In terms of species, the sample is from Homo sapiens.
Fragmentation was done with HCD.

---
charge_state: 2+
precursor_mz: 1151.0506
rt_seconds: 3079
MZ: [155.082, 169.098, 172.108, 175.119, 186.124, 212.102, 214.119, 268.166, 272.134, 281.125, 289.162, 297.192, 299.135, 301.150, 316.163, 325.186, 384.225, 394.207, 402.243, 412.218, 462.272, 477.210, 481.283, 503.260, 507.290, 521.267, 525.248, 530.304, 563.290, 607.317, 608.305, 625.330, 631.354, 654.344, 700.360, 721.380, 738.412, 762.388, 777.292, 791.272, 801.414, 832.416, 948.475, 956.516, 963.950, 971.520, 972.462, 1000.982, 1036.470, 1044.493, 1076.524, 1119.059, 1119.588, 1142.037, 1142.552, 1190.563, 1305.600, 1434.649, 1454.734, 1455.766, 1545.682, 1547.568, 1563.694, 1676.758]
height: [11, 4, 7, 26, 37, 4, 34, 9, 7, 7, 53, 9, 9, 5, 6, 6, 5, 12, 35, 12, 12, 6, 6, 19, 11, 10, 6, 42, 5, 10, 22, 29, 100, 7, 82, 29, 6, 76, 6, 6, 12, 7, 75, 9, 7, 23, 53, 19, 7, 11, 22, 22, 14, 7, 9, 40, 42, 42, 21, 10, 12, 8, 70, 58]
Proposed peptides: {"NVSGPGLLEEDNQWMTQINR": "near certain, 99%"}
Elemental formula: C97H153N29O34S
Share of listed intensity explained: 73%
Cleavages seen: 16 of 19
Source protein: N-terminal EF-hand calcium-binding protein 1 (NECAB1, Q8N987)
Position in protein: 201-220
Protein's organism: Homo sapiens
Measured neutral mass: 2300.087 Da
What each peak is: y1 +R = 175.119 | y2 +N = 289.162 | y3 +I = 402.243 | y4 +Q = 530.304 | y5 +T = 631.354 | y6 +M = 762.388 | y7 +W = 948.475 | y8 +Q = 1076.524 | y9 +N = 1190.563 | y10 +D = 1305.600 | y11 +E = 1434.649 | y12 +E = 1563.694 | y13 +L = 1676.758 | y16^2 +PGL = 972.462 | y17^2 +G = 1000.982 | y18^2 +S = 1044.493 | b2 +NV = 214.119 | b3 +S = 301.150 | b7 = 625.330 | b8 +L = 738.412 | y2-17 = 272.134 | y12-18 = 1545.682 | y16-17^2 = 963.950 | b7-18 = 607.317 | b7-17 = 608.305 | b8-17 = 721.380 | a2 = 186.124 | precursor-18^2 = 1142.037 | precursor-17^2 = 1142.552 | int(GP) = 155.082 | int(GPG) = 212.102 | int(PGL) = 268.166 | int(SGPG) = 299.135 | int(GPGL) = 325.186